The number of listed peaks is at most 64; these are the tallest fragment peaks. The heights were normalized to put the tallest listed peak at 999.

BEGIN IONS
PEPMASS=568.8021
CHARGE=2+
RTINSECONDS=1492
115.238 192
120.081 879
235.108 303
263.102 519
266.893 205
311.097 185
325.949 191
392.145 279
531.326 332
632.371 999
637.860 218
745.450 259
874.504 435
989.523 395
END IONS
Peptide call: FDELTSGLVR
How sure: 0.99
Mods: none
Chemical formula: C50H81N13O17
Theoretical neutral mass: 1135.5873 Da
Error: +2.0 ppm
Share of listed intensity explained: 82%
Taxon: Eubacterium maltosivorans
Observed mass: 1135.590 Da
Annotated peaks: immonium F 120.081, a2 235.108, b2 263.102, b3 392.145, y5 531.326, y6 632.371, y7 745.450, y8 874.504, y9 989.523

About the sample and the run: Sample: Eubacterium maltosivorans. enzyme=trypsin. Instrument used: Orbitrap Exploris 480. Fragmentation used: HCD.